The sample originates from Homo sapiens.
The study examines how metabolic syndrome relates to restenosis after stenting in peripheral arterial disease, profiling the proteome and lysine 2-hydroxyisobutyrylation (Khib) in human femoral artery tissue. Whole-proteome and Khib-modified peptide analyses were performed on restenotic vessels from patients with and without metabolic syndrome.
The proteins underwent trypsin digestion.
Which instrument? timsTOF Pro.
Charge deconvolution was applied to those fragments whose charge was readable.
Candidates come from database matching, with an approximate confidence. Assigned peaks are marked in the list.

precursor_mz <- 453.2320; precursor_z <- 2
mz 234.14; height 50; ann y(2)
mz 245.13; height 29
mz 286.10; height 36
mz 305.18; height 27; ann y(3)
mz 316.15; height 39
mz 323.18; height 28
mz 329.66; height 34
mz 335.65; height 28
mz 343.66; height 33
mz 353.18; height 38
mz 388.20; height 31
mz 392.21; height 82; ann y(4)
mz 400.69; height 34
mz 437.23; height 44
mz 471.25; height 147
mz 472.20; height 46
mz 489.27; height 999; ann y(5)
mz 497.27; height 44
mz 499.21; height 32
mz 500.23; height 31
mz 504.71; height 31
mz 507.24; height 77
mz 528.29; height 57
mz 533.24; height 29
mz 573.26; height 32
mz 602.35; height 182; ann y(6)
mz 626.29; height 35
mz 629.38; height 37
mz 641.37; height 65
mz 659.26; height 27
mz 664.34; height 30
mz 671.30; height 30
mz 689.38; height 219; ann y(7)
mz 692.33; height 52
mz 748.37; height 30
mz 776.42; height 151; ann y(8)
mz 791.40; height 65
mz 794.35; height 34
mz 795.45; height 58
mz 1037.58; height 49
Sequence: ESSLPSASK, confident, 99%
Mods: none
Elemental formula: C37H64N10O16
Precursor mass error: -0.8 ppm
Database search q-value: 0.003
Protein: Myosin-11 (MYH11, P35749)
Organism: Homo sapiens
Stretches of unproven order: S8-K9